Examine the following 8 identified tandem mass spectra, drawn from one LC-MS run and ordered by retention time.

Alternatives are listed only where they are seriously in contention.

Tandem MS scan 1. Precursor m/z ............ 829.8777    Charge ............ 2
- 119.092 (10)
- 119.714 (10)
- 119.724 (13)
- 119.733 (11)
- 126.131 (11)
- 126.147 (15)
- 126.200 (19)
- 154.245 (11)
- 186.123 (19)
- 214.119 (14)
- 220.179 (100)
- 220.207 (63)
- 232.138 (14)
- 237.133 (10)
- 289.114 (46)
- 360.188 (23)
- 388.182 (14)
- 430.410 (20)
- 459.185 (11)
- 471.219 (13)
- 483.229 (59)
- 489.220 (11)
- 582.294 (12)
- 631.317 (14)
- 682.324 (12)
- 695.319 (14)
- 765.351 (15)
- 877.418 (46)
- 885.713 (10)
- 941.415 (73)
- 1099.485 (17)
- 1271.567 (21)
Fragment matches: 483.229 -> y4, 582.294 -> y5, 941.415 -> y8, 1099.485 -> y10, 1271.567 -> y12, 289.114 -> b3, 388.182 -> b4, 877.418 -> y8-CH4SO, 360.188 -> a4, 695.319 -> int PM[Oxidation]DVHV
Candidates, best first: {"SSNVTASAPM[Oxidation]DVHVNN": "strong"}
PTMs: oxidation on M10; Share of listed intensity explained: 43%; Source protein: Ubiquitin carboxyl-terminal hydrolase 47 (Usp47, Q24574); Protein's organism: Drosophila melanogaster; Measured neutral mass: 1657.741 Da

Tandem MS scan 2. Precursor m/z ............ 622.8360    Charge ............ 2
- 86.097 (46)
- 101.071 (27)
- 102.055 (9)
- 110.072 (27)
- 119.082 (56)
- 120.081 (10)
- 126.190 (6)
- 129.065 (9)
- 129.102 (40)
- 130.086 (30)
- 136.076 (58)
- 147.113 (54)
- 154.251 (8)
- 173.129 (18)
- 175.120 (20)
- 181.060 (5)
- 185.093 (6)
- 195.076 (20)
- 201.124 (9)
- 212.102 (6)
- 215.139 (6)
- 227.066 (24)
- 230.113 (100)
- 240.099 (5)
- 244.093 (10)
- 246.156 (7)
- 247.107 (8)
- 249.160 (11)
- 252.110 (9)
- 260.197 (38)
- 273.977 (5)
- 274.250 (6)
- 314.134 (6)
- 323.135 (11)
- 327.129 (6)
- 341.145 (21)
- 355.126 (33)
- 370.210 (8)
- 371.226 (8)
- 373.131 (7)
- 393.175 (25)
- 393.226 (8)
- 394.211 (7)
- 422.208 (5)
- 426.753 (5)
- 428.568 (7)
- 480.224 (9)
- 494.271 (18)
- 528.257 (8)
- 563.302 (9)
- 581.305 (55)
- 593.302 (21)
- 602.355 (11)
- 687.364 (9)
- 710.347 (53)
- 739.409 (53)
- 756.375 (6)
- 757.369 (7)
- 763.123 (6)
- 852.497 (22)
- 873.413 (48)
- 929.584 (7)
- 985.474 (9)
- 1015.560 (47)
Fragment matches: 147.113 -> y1, 260.197 -> y2, 602.355 -> y5, 739.409 -> y6, 370.210 -> y6 2+, 852.497 -> y7, 426.753 -> y7 2+, 1015.560 -> y8, 230.113 -> b2, 393.175 -> b3, 757.369 -> b6, 985.474 -> b8, 129.102 -> y1-H2O, 130.086 -> y1-NH3, 371.226 -> y3-H2O, 563.302 -> y9-H2O 2+, 212.102 -> b2-H2O, 252.110 -> int HN, 480.224 -> int HNVE, 528.257 -> int YIHN, 86.097 -> imm L/I, 101.071 -> imm Q, 102.055 -> imm E, 110.072 -> imm H, 136.076 -> imm Y
Candidates, best first: {"TQYIHNVELK": "very strong"}
PTMs: none; Share of listed intensity explained: 53%; Source protein: Purple acid phosphatase (Dmel\CG1637, Q9VZ58); Protein's organism: Drosophila melanogaster; Measured neutral mass: 1243.657 Da
Probable co-eluting peptide: EDQYESTFAR/2 at m/z 623.27, with 175.120 -> y1, 246.156 -> y2, 393.226 -> y3, 494.271 -> y4, 581.305 -> y5, 710.347 -> y6, 873.413 -> y7

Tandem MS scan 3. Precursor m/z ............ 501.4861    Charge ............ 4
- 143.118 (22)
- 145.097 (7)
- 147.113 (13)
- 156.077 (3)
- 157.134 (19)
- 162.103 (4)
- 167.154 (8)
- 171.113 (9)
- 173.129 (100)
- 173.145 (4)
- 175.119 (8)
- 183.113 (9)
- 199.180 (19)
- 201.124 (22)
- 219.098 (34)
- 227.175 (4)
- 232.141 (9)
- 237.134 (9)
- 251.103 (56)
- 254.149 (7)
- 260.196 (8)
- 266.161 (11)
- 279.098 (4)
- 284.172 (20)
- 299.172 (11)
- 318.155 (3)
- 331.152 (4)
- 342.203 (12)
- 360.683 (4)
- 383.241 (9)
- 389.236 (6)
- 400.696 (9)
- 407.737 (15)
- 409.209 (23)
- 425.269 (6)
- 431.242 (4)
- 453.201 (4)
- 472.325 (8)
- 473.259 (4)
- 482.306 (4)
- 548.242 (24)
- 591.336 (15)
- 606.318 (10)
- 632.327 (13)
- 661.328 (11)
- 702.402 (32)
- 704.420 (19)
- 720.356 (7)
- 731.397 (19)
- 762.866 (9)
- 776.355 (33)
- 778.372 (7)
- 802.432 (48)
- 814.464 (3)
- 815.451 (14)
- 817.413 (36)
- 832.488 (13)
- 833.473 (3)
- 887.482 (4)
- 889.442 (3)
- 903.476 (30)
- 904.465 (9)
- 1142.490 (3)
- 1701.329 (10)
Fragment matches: 147.113 -> y1, 284.172 -> y2, 383.241 -> y3, 482.306 -> y4, 814.464 -> y7, 407.737 -> y7 2+, 762.866 -> y14 2+, 201.124 -> b2, 266.161 -> y2-H2O, 183.113 -> b2-H2O, 173.129 -> a2
Candidates, best first: {"TVDYTADDHNGFNAVVHK": "strong"}
PTMs: none; Share of listed intensity explained: 24%; Source protein: GEO11286p1 (CG7072, Q5U126); Protein's organism: Drosophila melanogaster; Measured neutral mass: 2001.915 Da

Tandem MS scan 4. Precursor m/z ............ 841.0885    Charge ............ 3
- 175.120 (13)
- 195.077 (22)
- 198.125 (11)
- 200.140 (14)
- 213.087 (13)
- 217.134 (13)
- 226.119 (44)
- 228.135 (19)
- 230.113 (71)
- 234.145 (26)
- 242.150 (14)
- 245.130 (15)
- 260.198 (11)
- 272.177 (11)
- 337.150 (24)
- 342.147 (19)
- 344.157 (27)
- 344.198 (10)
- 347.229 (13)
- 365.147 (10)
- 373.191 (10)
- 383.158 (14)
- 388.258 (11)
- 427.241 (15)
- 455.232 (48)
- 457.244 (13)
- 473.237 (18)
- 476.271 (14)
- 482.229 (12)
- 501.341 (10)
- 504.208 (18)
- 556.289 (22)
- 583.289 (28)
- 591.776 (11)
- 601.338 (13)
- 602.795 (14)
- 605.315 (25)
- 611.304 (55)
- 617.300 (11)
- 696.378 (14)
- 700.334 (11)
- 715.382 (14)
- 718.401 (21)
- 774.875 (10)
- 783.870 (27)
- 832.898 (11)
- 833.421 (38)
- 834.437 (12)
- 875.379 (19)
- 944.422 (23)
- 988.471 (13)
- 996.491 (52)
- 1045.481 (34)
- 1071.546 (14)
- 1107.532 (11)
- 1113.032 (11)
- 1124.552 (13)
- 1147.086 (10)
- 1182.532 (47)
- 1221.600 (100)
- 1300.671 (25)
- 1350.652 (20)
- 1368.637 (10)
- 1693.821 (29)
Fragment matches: 234.145 -> y2, 347.229 -> y3, 476.271 -> y4, 605.315 -> y5, 718.401 -> y6, 833.421 -> y7, 996.491 -> y8, 1124.552 -> y9, 1221.600 -> y10, 611.304 -> y10 2+, 1350.652 -> y11, 1693.821 -> y14, 230.113 -> b2, 344.157 -> b3, 457.244 -> b4, 700.334 -> b6, 1107.532 -> y9-NH3, 602.795 -> y10-NH3 2+, 213.087 -> b2-NH3, 198.125 -> int PQ-CO, 200.140 -> int NL-CO, 217.134 -> int PF-CO, 226.119 -> int PQ, 228.135 -> int NL, 245.130 -> int PF, 344.198 -> int PFV, 473.237 -> int PFVE, 504.208 -> int PQYD
Candidates, best first: {"TQNLENKPFVEPQYDIEEISK": "very strong"}
PTMs: none; Share of listed intensity explained: 54%; Source protein: Titin (sls, Q9I7U4); Protein's organism: Drosophila melanogaster; Measured neutral mass: 2520.244 Da

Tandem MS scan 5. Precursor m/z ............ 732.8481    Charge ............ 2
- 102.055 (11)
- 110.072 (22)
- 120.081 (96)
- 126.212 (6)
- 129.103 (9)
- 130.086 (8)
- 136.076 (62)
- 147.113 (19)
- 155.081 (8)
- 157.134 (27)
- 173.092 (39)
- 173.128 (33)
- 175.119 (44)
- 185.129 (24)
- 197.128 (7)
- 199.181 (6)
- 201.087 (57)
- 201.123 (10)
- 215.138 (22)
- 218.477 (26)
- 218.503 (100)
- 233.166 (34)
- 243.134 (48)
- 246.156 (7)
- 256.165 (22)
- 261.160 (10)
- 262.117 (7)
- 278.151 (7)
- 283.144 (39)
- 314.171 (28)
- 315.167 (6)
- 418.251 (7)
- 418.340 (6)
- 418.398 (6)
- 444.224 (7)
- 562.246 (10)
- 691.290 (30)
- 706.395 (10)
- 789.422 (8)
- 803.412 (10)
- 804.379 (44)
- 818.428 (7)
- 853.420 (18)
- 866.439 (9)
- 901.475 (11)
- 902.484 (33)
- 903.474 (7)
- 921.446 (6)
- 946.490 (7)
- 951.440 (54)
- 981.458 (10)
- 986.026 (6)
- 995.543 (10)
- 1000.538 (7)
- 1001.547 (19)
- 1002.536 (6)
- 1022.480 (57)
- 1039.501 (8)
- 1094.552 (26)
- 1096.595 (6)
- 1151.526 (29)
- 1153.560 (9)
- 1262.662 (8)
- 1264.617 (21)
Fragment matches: 175.119 -> y1, 562.246 -> y4, 691.290 -> y5, 804.379 -> y6, 951.440 -> y7, 1022.480 -> y8, 1151.526 -> y9, 1264.617 -> y10, 201.087 -> b2, 314.171 -> b3, 173.092 -> a2, 102.055 -> imm E, 120.081 -> imm F
Candidates, best first: {"AELEAFLEEEER": "very strong"}
PTMs: none; Share of listed intensity explained: 38%; Source protein: Eukaryotic translation initiation factor 4G1, isoform B (eIF4G1, A8DZ29); Protein's organism: Drosophila melanogaster; Measured neutral mass: 1463.682 Da

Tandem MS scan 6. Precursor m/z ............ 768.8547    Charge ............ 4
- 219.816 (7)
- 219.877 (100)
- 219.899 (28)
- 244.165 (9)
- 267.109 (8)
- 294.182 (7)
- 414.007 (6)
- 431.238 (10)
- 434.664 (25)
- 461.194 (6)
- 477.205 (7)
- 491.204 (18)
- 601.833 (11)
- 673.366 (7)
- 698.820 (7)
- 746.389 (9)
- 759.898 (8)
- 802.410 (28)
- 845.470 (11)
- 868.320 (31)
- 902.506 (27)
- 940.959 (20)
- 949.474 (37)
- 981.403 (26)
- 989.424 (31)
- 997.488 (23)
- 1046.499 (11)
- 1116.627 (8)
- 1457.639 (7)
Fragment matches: 294.182 -> y2, 431.238 -> y3, 673.366 -> y5, 802.410 -> y6, 949.474 -> y7, 1046.499 -> y16 2+, 868.320 -> b7, 434.664 -> b7 2+, 981.403 -> b8, 491.204 -> b8 2+, 1457.639 -> b12
Candidates, best first: {"YDEHGHEIPLEHNYQNFFELEHFK": "strong"}
PTMs: none; Share of listed intensity explained: 38%; Source protein: Larval serum protein 2 (Lsp2, Q24388); Protein's organism: Drosophila melanogaster; Measured neutral mass: 3071.390 Da

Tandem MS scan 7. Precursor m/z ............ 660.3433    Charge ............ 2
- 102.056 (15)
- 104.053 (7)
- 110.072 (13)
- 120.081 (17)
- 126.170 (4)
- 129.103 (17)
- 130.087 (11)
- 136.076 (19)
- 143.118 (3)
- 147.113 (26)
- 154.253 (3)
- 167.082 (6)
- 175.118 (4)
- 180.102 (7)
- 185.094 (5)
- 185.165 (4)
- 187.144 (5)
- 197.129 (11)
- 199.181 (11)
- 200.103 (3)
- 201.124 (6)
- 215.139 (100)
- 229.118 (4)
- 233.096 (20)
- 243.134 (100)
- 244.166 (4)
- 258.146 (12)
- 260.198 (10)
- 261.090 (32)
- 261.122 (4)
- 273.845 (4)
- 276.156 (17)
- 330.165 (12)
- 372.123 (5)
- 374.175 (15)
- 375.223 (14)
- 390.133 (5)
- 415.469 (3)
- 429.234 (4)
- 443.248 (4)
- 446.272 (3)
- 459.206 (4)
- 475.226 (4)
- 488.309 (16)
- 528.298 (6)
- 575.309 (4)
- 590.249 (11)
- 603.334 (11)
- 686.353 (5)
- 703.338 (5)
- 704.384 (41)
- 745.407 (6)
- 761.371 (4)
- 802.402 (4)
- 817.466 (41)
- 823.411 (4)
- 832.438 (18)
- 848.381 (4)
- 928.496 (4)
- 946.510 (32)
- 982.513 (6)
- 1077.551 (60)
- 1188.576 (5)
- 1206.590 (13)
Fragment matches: 147.113 -> y1, 276.156 -> y2, 375.223 -> y3, 488.309 -> y4, 603.334 -> y5, 704.384 -> y6, 817.466 -> y7, 946.510 -> y8, 1077.551 -> y9, 1206.590 -> y10, 243.134 -> b2, 374.175 -> b3, 129.103 -> y1-H2O, 130.087 -> y1-NH3, 258.146 -> y2-H2O, 928.496 -> y8-H2O, 1188.576 -> y10-H2O, 215.139 -> a2, 201.124 -> int DL-CO, 229.118 -> int DL, 233.096 -> int EM-CO, 261.090 -> int EM, 330.165 -> int ITD, 372.123 -> int EME-H2O, 390.133 -> int EME, 429.234 -> int TDLV, 443.248 -> int ITDL, 459.206 -> int EITD, 102.056 -> imm E, 104.053 -> imm M
Candidates, best first: {"IEMEITDLVEK": "very strong"}
PTMs: none; Share of listed intensity explained: 75%; Measured neutral mass: 1318.672 Da

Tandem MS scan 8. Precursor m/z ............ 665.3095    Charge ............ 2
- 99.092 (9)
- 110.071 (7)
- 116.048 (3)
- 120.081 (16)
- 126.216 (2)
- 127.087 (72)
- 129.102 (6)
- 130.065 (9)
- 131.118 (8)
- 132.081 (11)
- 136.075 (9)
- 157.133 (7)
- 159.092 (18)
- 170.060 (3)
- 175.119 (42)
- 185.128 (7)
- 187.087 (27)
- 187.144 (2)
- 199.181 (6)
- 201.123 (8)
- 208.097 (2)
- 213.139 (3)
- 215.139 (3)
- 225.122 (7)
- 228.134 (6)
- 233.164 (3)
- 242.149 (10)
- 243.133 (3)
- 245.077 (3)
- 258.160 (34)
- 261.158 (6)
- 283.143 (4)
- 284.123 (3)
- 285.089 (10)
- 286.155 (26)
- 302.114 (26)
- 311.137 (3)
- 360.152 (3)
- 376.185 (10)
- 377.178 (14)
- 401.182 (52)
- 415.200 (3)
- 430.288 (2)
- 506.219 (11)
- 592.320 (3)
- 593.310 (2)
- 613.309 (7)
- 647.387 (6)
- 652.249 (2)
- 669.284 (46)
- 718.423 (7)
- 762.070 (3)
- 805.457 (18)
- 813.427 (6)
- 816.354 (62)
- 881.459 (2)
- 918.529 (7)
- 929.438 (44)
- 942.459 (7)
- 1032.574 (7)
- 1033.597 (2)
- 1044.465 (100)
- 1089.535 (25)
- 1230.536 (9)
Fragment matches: 175.119 -> y1, 377.178 -> y3, 506.219 -> y4, 669.284 -> y5, 816.354 -> y6, 929.438 -> y7, 1044.465 -> y8, 1230.536 -> y9, 286.155 -> b2, 401.182 -> b3, 360.152 -> y3-NH3, 258.160 -> a2, 233.164 -> int LF-CO, 261.158 -> int LF, 283.143 -> int FY-CO, 302.114 -> int WD, 311.137 -> int FY, 376.185 -> int DLF, 415.200 -> int WDL, 120.081 -> imm F, 136.075 -> imm Y, 159.092 -> imm W
Candidates, best first: {"VWDLFYESDR": "very strong"}
PTMs: none; Share of listed intensity explained: 61%; Source protein: Eukaryotic translation initiation factor 3 subunit C (eIF3c, A1ZAX1); Protein's organism: Drosophila melanogaster; Measured neutral mass: 1328.604 Da

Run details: The specimen is from Drosophila melanogaster. Cleavage enzyme: trypsin. Measured on Q Exactive HF (HCD).